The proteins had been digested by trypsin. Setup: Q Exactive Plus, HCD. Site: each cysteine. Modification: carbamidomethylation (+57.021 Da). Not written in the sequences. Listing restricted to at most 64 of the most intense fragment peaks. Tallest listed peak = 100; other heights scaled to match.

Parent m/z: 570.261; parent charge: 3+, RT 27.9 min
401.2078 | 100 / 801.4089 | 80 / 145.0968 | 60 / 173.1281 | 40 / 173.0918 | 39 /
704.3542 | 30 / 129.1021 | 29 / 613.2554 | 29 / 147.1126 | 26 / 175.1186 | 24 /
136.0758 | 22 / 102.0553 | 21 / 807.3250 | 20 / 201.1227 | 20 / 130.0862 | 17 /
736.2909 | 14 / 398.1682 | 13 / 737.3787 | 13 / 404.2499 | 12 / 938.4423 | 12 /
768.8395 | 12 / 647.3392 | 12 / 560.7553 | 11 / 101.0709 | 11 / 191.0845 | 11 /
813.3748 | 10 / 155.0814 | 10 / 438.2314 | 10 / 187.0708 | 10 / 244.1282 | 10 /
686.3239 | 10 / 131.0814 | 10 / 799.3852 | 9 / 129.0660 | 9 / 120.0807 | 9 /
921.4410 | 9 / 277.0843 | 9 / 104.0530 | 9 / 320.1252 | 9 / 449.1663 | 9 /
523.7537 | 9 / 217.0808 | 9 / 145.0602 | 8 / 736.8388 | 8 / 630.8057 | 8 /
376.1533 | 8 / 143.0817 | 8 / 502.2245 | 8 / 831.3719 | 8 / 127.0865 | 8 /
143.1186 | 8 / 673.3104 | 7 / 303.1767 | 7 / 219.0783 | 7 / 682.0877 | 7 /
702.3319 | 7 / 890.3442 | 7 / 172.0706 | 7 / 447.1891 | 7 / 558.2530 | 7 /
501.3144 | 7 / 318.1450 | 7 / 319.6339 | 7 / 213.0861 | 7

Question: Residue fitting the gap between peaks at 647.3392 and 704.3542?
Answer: Gap: 57.0150 | Match: glycine (G) | Residue mass: 57.0215

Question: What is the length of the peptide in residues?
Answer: It contains 17 residues.

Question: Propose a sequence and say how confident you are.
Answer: TAM(+15.99)EVDSGTPGGADKEK (confidence 0.99)

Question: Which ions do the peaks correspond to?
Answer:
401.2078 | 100 [y8++] / 801.4089 | 80 [y8] / 145.0968 | 60 [a2] / 173.1281 | 40 [?] / 173.0918 | 39 [b2] /
704.3542 | 30 [y7] / 129.1021 | 29 [y1-H2O] / 613.2554 | 29 [?] / 147.1126 | 26 [y1] / 175.1186 | 24 [?] /
136.0758 | 22 [?] / 102.0553 | 21 [imm(E)] / 807.3250 | 20 [b8] / 201.1227 | 20 [?] / 130.0862 | 17 [y1-NH3] /
736.2909 | 14 [?] / 398.1682 | 13 [PGGAD internal] / 737.3787 | 13 [?] / 404.2499 | 12 [y3] / 938.4423 | 12 [?] /
768.8395 | 12 [y15++] / 647.3392 | 12 [y6] / 560.7553 | 11 [?] / 101.0709 | 11 [GA-CO internal] / 191.0845 | 11 [AM(+15.99)-CO internal] /
813.3748 | 10 [?] / 155.0814 | 10 [b2-H2O] / 438.2314 | 10 [?] / 187.0708 | 10 [AD internal] / 244.1282 | 10 [DK internal] /
686.3239 | 10 [y14-H2O++] / 131.0814 | 10 [?] / 799.3852 | 9 [?] / 129.0660 | 9 [GA internal] / 120.0807 | 9 [?] /
921.4410 | 9 [?] / 277.0843 | 9 [M(+15.99)E internal] / 104.0530 | 9 [imm(M)] / 320.1252 | 9 [b3] / 449.1663 | 9 [b4] /
523.7537 | 9 [y11++] / 217.0808 | 9 [?] / 145.0602 | 8 [SG internal] / 736.8388 | 8 [?] / 630.8057 | 8 [y13++] /
376.1533 | 8 [M(+15.99)EV internal] / 143.0817 | 8 [?] / 502.2245 | 8 [?] / 831.3719 | 8 [?] / 127.0865 | 8 [?] /
143.1186 | 8 [?] / 673.3104 | 7 [?] / 303.1767 | 7 [?] / 219.0783 | 7 [AM(+15.99) internal] / 682.0877 | 7 [?] /
702.3319 | 7 [?] / 890.3442 | 7 [b9-H2O] / 172.0706 | 7 [?] / 447.1891 | 7 [AM(+15.99)EV internal] / 558.2530 | 7 [?] /
501.3144 | 7 [?] / 318.1450 | 7 [?] / 319.6339 | 7 [?] / 213.0861 | 7 [?]

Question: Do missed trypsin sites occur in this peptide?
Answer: It contains 1, located after K15.

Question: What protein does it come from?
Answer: H/ACA ribonucleoprotein complex subunit 2 (AXG93_1962s1750, A0A176WDK1), residues 2 to 18.

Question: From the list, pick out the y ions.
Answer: y1, y3, y6, y7, y8, y11, y13 and y15.